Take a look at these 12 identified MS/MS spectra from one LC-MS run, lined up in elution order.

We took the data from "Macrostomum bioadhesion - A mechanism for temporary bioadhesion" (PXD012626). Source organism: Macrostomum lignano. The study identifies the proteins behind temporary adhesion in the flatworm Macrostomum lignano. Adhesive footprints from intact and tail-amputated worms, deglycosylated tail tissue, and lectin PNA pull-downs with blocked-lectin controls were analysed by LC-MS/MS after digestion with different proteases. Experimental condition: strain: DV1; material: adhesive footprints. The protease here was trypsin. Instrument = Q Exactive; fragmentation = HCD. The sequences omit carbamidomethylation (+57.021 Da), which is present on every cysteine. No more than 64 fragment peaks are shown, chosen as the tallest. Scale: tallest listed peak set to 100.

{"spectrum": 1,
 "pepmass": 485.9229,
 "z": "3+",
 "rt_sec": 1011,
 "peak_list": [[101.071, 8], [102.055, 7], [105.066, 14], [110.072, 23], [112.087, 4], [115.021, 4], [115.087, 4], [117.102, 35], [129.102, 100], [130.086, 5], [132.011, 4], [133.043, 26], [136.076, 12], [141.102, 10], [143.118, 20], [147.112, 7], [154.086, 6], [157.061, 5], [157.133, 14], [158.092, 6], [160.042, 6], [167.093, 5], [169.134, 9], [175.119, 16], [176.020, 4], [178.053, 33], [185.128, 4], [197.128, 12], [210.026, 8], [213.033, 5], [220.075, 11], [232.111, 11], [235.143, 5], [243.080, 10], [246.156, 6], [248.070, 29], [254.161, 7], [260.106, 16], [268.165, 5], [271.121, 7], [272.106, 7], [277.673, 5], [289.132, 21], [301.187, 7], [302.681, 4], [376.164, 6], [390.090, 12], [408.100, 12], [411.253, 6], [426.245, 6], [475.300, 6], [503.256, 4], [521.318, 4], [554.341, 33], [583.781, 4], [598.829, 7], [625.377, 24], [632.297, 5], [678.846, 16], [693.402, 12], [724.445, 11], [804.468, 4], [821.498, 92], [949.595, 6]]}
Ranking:
  VCSCKPVAPRPGK: 0.99
Modifications: only the fixed ones
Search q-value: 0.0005
Measured neutral mass: 1454.747 Da
Residues whose order the peaks leave open: S3-C4, P9-R10, P11-G12
Fragment annotation: 112.087 [Imm-R-NH3], 129.102 [y1-H2O], 130.086 [y1-NH3], 133.043 [Imm-C(cam)], 147.112 [y1], 232.111 [a2], 260.106 [b2], 268.165 [PVA internal], 277.673 [y5++], 301.187 [y3], 376.164 [SCK internal], 390.090 [CSC-H2O internal], 408.100 [CSC internal], 411.253 [y8++], 475.300 [y9++], 521.318 [PVAPR internal], 554.341 [y5], 598.829 [y11++], 625.377 [y6], 678.846 [y12++], 724.445 [y7], 804.468 [y8-NH3], 821.498 [y8], 949.595 [y9]

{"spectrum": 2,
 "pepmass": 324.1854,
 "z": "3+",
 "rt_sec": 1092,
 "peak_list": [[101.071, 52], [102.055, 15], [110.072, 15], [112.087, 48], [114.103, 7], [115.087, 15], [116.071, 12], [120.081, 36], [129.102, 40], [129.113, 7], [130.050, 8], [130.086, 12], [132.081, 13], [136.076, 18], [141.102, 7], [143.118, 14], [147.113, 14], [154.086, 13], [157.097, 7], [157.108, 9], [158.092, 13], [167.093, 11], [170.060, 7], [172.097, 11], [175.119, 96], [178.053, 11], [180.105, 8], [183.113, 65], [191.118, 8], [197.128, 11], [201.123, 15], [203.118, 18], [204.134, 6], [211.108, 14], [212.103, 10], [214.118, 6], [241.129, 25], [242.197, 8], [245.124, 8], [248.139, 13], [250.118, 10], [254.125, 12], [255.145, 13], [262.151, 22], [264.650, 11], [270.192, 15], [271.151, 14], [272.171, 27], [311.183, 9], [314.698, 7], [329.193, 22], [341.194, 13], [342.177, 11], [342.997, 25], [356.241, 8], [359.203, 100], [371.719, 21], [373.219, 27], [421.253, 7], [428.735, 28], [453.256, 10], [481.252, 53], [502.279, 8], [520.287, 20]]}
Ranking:
  EVNRIPSR: 0.99
Modifications: none
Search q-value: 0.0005
Measured neutral mass: 969.534 Da
Residues whose order the peaks leave open: R4-I5
Fragment annotation: 102.055 [a1], 112.087 [Imm-R-NH3], 129.113 [Imm-R], 157.108 [y1-H2O], 158.092 [y1-NH3], 175.119 [y1], 180.105 [y3++], 201.123 [a2], 211.108 [b2-H2O], 241.129 [b4-H2O++], 245.124 [y2-NH3], 262.151 [y2], 314.698 [y5++], 341.194 [y3-H2O], 342.177 [y3-NH3], 359.203 [y3], 371.719 [y6++], 421.253 [y7++], 481.252 [b4-H2O]

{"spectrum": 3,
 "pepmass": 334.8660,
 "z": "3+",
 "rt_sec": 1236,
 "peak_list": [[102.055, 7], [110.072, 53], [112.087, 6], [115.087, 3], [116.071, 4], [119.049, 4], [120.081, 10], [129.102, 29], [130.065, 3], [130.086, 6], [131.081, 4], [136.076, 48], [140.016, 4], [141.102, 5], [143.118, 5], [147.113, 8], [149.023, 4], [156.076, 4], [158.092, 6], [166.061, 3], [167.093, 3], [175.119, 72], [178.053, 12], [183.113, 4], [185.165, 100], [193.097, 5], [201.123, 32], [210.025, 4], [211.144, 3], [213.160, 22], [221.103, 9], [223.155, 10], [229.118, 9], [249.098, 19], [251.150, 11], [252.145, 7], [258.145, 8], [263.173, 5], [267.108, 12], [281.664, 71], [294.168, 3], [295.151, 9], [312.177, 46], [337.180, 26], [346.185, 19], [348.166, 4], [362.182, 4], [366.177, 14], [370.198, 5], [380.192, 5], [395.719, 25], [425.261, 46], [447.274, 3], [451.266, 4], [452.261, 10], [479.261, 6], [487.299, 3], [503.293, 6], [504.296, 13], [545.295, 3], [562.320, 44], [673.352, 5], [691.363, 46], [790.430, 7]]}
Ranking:
  VLVEHIHR: 0.99
Modifications: none
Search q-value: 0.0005
Measured neutral mass: 1001.576 Da
Residues whose order the peaks leave open: none
Fragment annotation: 102.055 [Imm-E], 110.072 [Imm-H], 112.087 [Imm-R-NH3], 158.092 [y1-NH3], 175.119 [y1], 185.165 [a2], 201.123 [VE-CO internal], 213.160 [b2], 223.155 [HI-CO internal], 229.118 [VE internal], 249.098 [EH-H2O internal], 251.150 [HI internal], 267.108 [EH internal], 281.664 [y4++], 294.168 [y2-H2O], 295.151 [y2-NH3], 312.177 [y2], 337.180 [y5-H2O++], 346.185 [y5++], 348.166 [VEH-H2O internal], 362.182 [EHI-H2O internal], 366.177 [VEH internal], 380.192 [EHI internal], 395.719 [y6++], 425.261 [y3], 452.261 [y7++], 479.261 [LVEH internal], 545.295 [y4-NH3], 562.320 [y4], 673.352 [y5-H2O], 691.363 [y5], 790.430 [y6]

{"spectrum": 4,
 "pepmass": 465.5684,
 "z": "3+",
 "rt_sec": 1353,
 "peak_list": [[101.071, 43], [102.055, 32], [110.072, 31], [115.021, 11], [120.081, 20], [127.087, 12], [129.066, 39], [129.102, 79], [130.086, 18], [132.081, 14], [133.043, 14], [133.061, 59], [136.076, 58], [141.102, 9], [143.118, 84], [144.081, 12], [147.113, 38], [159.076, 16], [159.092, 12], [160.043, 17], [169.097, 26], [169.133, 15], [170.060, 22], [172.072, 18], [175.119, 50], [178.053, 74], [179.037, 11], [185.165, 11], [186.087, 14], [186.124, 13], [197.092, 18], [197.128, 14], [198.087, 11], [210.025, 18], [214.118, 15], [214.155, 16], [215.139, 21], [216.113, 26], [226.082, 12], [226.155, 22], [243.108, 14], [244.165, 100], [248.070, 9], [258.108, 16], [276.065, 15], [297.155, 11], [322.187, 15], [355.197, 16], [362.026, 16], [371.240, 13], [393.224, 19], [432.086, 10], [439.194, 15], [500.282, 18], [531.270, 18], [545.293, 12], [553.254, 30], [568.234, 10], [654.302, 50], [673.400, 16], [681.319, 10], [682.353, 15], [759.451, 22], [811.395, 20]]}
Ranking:
  VNGAEIEHTAEPK: 0.99
Modifications: none
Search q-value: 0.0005
Measured neutral mass: 1393.683 Da
Residues whose order the peaks leave open: V1-N2, G3-I6, T9-E11
Fragment annotation: 102.055 [Imm-E], 110.072 [Imm-H], 129.102 [y1-H2O], 130.086 [y1-NH3], 147.113 [y1], 186.124 [a2], 197.092 [b2-NH3], 214.118 [b2], 226.155 [y2-H2O], 244.165 [y2], 355.197 [y3-H2O], 545.293 [y5], 682.353 [y6], 811.395 [y7]

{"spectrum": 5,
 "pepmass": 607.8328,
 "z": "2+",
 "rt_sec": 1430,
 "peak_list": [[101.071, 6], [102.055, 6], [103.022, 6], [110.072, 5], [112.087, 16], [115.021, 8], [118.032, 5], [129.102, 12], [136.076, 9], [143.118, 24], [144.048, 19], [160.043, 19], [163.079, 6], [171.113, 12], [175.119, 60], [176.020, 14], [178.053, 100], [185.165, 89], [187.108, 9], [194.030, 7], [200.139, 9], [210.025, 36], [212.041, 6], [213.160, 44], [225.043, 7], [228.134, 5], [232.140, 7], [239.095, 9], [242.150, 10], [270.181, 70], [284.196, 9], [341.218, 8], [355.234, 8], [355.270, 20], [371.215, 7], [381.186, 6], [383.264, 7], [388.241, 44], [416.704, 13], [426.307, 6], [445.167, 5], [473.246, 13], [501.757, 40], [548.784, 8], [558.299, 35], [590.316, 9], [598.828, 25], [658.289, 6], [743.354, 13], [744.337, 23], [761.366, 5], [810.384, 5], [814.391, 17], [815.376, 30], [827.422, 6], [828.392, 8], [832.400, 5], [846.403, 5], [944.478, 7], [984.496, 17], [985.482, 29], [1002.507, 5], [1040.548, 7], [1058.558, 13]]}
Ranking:
  VLGLAGSNDGRR: 0.99
Modifications: none
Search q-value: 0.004
Measured neutral mass: 1213.651 Da
Residues whose order the peaks leave open: G6-D9, G10-R11
Fragment annotation: 112.087 [Imm-R-NH3], 143.118 [LG-CO internal], 171.113 [LG internal], 175.119 [y1], 185.165 [a2], 213.160 [b2], 242.150 [GLA internal], 270.181 [b3], 284.196 [LGL internal], 355.234 [LGLA internal], 355.270 [a4], 371.215 [y3-NH3], 381.186 [y7++], 383.264 [b4], 388.241 [y3], 416.704 [y8++], 473.246 [y9++], 501.757 [y10++], 558.299 [y11++], 598.828 [precursor-H2O++], 743.354 [y7-H2O], 744.337 [y7-NH3], 761.366 [y7], 814.391 [y8-H2O], 815.376 [y8-NH3], 827.422 [b9], 832.400 [y8], 984.496 [y10-H2O], 985.482 [y10-NH3], 1002.507 [y10], 1040.548 [b11]

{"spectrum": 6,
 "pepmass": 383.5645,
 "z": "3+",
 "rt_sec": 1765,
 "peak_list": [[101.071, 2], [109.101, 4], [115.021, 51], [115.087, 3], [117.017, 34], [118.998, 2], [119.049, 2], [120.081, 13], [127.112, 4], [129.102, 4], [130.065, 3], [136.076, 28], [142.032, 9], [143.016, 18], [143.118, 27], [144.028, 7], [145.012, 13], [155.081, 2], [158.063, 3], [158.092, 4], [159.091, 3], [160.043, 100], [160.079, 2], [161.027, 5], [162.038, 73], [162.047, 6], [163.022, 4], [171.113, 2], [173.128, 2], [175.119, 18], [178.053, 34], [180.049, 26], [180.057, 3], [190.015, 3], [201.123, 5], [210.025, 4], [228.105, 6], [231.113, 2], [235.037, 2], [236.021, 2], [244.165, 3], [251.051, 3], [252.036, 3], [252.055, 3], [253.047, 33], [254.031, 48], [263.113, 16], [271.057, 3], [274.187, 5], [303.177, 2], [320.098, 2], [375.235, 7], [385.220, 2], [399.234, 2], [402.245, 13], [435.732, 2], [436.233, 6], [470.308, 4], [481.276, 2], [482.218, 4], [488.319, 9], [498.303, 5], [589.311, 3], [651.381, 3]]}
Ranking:
  KGVNVYLTVR: 0.90
Modifications: none
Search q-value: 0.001
Measured neutral mass: 1147.672 Da
Residues whose order the peaks leave open: K1-N4
Fragment annotation: 136.076 [Imm-Y], 158.092 [y1-NH3], 175.119 [y1], 274.187 [y2], 375.235 [y3], 399.234 [b4], 470.308 [y4-H2O], 481.276 [b5-NH3], 488.319 [y4], 498.303 [b5], 651.381 [y5]

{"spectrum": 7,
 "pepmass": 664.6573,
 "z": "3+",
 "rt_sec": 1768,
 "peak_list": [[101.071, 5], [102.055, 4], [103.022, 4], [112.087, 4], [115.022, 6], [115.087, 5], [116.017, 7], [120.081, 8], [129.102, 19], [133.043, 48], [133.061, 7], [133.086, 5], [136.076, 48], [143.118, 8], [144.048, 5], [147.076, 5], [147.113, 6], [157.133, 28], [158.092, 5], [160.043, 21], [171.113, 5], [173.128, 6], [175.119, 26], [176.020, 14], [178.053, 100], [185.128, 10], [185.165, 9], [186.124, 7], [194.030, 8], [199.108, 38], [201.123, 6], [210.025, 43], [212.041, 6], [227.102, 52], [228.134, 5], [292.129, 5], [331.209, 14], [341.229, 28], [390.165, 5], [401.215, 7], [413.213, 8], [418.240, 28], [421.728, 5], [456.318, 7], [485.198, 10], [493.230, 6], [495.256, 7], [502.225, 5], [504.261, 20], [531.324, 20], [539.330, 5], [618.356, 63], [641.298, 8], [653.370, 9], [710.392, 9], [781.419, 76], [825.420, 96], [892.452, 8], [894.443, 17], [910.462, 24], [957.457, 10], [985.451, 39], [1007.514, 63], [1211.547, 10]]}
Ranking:
  AIRPTGGGDCPEYSLSGVR: 0.99
Modifications: only the fixed ones
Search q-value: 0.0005
From protein: VWFA domain-containing protein (BOX15_Mlig016172g1, A0A267EET3)
Measured neutral mass: 1990.950 Da
Residues whose order the peaks leave open: A1-I2, P4-T5, G17-V18
Fragment annotation: 102.055 [Imm-E], 112.087 [Imm-R-NH3], 133.043 [Imm-C(cam)], 136.076 [Imm-Y], 157.133 [a2], 158.092 [y1-NH3], 171.113 [PT-CO internal], 173.128 [SL-CO internal], 175.119 [y1], 185.128 [b2], 199.108 [PT internal], 201.123 [SL internal], 227.102 [PE internal], 331.209 [y3], 341.229 [b3], 390.165 [PEY internal], 401.215 [y4-NH3], 413.213 [b9++], 418.240 [y4], 485.198 [PTGGGD internal], 493.230 [b10++], 495.256 [y9-H2O++], 504.261 [y9++], 531.324 [y5], 539.330 [b5], 618.356 [y6], 653.370 [b7], 710.392 [b8], 781.419 [y7], 825.420 [b9], 892.452 [y8-H2O], 910.462 [y8], 957.457 [a10], 985.451 [b10], 1007.514 [y9], 1211.547 [b12]

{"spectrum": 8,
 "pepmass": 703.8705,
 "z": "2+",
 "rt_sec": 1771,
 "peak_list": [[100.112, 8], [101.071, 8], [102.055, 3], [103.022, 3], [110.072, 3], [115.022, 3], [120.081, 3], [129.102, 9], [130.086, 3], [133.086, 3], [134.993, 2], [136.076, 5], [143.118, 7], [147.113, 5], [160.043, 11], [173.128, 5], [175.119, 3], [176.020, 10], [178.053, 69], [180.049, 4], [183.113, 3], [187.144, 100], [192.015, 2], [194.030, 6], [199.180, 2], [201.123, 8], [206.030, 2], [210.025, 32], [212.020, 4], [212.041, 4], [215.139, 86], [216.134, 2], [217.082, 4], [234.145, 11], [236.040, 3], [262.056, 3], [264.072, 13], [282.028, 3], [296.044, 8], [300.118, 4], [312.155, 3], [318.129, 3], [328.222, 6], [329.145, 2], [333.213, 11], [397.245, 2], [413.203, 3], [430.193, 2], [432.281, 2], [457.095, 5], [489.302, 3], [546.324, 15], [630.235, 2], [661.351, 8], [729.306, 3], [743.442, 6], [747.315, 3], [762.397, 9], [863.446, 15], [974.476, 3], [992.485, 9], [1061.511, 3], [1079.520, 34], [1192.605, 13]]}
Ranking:
  TLISETTDGGVVSK: 0.99
Modifications: none
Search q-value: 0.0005
Measured neutral mass: 1405.726 Da
Residues whose order the peaks leave open: T1-L2
Fragment annotation: 102.055 [Imm-E], 129.102 [y1-H2O], 130.086 [y1-NH3], 147.113 [y1], 173.128 [IS-CO internal], 183.113 [IS-H2O internal], 187.144 [a2], 201.123 [IS internal], 215.139 [b2], 216.134 [y2-H2O], 217.082 [SE internal], 234.145 [y2], 300.118 [SET-H2O internal], 318.129 [SET internal], 328.222 [b3], 329.145 [DGGV internal], 333.213 [y3], 397.245 [b4-H2O], 432.281 [y4], 489.302 [y5], 546.324 [y6], 661.351 [y7], 762.397 [y8], 863.446 [y9], 974.476 [y10-H2O], 992.485 [y10], 1061.511 [y11-H2O], 1079.520 [y11], 1192.605 [y12]

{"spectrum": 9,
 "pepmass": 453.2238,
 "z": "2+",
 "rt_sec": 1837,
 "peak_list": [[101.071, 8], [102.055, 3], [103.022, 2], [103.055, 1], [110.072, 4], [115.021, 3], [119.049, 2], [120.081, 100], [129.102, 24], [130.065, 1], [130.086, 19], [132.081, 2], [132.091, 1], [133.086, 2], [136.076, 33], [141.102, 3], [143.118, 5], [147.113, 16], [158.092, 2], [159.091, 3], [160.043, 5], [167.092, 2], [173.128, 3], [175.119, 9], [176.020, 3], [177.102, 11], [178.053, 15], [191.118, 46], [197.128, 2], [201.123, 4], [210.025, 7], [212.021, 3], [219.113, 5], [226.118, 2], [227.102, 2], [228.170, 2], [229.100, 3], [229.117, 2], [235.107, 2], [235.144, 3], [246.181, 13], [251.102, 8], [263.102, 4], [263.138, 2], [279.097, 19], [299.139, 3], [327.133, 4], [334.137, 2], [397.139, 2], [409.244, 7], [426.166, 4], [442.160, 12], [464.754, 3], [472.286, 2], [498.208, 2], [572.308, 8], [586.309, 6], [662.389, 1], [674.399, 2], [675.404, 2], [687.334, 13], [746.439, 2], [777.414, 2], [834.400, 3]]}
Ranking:
  AFDYYVK: 0.99
Modifications: none
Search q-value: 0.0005
From protein: UspA domain-containing protein (BOX15_Mlig010515g1, A0A267FZA7)
Measured neutral mass: 904.433 Da
Residues whose order the peaks leave open: none
Fragment annotation: 120.081 [Imm-F], 129.102 [y1-H2O], 130.086 [y1-NH3], 136.076 [Imm-Y], 147.113 [y1], 191.118 [a2], 219.113 [b2], 228.170 [y2-H2O], 235.107 [FD-CO internal], 235.144 [YV-CO internal], 246.181 [y2], 251.102 [DY-CO internal], 263.102 [FD internal], 263.138 [YV internal], 279.097 [DY internal], 299.139 [YY-CO internal], 327.133 [YY internal], 334.137 [b3], 409.244 [y3], 426.166 [FDY internal], 442.160 [DYY internal], 572.308 [y4], 687.334 [y5], 834.400 [y6]

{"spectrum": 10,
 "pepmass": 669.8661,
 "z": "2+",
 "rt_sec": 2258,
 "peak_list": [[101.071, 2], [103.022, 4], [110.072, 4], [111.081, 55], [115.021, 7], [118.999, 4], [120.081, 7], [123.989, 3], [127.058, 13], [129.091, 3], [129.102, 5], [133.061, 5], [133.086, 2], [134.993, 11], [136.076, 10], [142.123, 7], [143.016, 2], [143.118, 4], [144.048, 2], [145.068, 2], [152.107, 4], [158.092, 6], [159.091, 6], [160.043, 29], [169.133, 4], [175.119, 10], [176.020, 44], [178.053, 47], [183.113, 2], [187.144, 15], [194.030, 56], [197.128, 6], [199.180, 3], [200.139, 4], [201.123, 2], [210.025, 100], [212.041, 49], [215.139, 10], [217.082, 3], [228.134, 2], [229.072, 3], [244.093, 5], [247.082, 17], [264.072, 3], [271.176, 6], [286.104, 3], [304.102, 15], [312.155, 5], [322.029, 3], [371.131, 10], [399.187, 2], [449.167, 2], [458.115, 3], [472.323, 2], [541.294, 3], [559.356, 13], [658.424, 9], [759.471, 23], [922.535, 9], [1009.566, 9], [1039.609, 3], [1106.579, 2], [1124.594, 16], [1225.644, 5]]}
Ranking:
  LTDSYTVSAILR: 0.99
Modifications: none
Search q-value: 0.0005
Measured neutral mass: 1337.718 Da
Residues whose order the peaks leave open: A9-L11
Fragment annotation: 136.076 [Imm-Y], 158.092 [y1-NH3], 175.119 [y1], 187.144 [a2], 197.128 [b2-H2O], 215.139 [b2], 271.176 [y2-NH3], 312.155 [b3-H2O], 399.187 [b4-H2O], 472.323 [y4], 559.356 [y5], 658.424 [y6], 759.471 [y7], 922.535 [y8], 1009.566 [y9], 1106.579 [y10-H2O], 1124.594 [y10], 1225.644 [y11]

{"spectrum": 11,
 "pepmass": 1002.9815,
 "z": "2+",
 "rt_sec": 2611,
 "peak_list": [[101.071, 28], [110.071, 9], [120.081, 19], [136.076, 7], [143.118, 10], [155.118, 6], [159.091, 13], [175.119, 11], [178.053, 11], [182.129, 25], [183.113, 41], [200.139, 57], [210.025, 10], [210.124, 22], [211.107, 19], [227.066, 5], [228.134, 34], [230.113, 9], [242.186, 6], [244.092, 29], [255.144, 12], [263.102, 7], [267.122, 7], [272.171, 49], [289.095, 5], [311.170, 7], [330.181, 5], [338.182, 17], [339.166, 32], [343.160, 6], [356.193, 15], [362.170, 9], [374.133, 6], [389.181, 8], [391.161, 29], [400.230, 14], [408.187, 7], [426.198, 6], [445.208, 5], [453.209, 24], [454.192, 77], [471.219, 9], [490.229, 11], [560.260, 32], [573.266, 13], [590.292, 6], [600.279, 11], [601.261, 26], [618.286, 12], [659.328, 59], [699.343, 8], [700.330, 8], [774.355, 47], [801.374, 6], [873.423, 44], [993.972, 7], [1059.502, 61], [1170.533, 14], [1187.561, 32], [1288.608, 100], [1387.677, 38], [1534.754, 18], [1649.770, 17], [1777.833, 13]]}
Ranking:
  QVQDFVTQWVDVCQPR: 0.99
Modifications: only the fixed ones
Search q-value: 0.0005
Measured neutral mass: 2003.948 Da
Residues whose order the peaks leave open: Q1-V2
Fragment annotation: 101.071 [a1], 120.081 [Imm-F], 159.091 [Imm-W], 175.119 [y1], 200.139 [a2], 210.124 [b2-H2O], 211.107 [b2-NH3], 228.134 [b2], 230.113 [TQ internal], 244.092 [QD internal], 255.144 [y2-NH3], 263.102 [DF internal], 272.171 [y2], 289.095 [CQ internal], 338.182 [b3-H2O], 339.166 [b3-NH3], 343.160 [VQD internal], 356.193 [b3], 362.170 [DFV internal], 391.161 [QDF internal], 400.230 [y3], 453.209 [b4-H2O], 454.192 [b4-NH3], 471.219 [b4], 490.229 [VQDF internal], 560.260 [y4], 590.292 [a5], 600.279 [b5-H2O], 601.261 [b5-NH3], 618.286 [b5], 659.328 [y5], 699.343 [b6-H2O], 700.330 [b6-NH3], 774.355 [y6], 801.374 [b7-NH3], 873.423 [y7], 993.972 [precursor-H2O++], 1059.502 [y8], 1170.533 [y9-NH3], 1187.561 [y9], 1288.608 [y10], 1387.677 [y11], 1534.754 [y12], 1649.770 [y13], 1777.833 [y14]

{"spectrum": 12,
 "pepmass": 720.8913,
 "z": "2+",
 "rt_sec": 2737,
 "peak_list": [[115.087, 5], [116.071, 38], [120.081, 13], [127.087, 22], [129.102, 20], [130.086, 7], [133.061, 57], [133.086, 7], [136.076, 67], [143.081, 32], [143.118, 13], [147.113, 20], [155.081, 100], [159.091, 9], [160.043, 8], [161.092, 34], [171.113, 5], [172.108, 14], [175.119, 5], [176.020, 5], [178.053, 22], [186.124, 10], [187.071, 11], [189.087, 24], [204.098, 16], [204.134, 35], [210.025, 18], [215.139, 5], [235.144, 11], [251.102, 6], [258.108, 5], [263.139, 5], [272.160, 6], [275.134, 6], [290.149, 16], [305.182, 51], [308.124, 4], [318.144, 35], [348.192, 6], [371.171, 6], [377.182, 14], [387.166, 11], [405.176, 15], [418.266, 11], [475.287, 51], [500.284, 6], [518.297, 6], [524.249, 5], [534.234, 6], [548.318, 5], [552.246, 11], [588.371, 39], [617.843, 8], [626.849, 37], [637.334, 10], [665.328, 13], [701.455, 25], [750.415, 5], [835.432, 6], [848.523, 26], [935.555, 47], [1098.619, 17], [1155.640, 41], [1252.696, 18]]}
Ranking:
  STPGYSFLLGLTGK: 0.99
Modifications: none
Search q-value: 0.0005
Measured neutral mass: 1439.768 Da
Residues whose order the peaks leave open: S1-T2
Fragment annotation: 120.081 [Imm-F], 127.087 [PG-CO internal], 129.102 [y1-H2O], 130.086 [y1-NH3], 136.076 [Imm-Y], 143.118 [LG-CO internal], 147.113 [y1], 155.081 [PG internal], 161.092 [a2], 171.113 [LG internal], 186.124 [y2-H2O], 189.087 [b2], 204.134 [y2], 215.139 [LT internal], 251.102 [YS internal], 272.160 [GLT internal], 305.182 [y3], 308.124 [GYS internal], 318.144 [PGY internal], 348.192 [SFL internal], 405.176 [PGYS internal], 418.266 [y4], 475.287 [y5], 552.246 [PGYSF internal], 588.371 [y6], 617.843 [y12-H2O++], 626.849 [y12++], 665.328 [PGYSFL internal], 701.455 [y7], 848.523 [y8], 935.555 [y9], 1098.619 [y10], 1155.640 [y11], 1252.696 [y12]